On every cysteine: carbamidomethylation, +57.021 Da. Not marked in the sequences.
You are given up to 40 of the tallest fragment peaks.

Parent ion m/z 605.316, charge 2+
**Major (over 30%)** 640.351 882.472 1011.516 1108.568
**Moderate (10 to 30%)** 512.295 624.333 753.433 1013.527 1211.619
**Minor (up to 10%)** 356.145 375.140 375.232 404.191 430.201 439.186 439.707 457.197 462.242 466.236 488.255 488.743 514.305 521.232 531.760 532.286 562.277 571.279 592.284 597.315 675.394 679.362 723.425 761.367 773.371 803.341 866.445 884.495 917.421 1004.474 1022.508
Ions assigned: 375.232 y3 +SLR, 512.295 y4 +H, 640.351 y5 +Q, 753.433 y6 +L, 882.472 y7 +E, 1011.516 y8 +E, 1108.568 y9 +P, 457.197 b4, 439.186 b4-H2O, 356.145 PEE internal, 466.236 LQHS internal
Ranking:
* TPEELQHSLR, firm
Formula: C51H84N16O18
Calculated monoisotopic mass: 1208.6149 Da
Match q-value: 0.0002
Order taken from the database: S8-R10

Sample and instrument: The material is from Mus musculus. The sample: material: sperm from caudal epididymis; time: 8 weeks old; multiplexed genotypes: Tmem232 knockout and wild type. The proteins underwent trypsin digestion. Instrument for these spectra: timsTOF Pro. Fragments with a clear isotope pattern were recalculated as singly charged ions.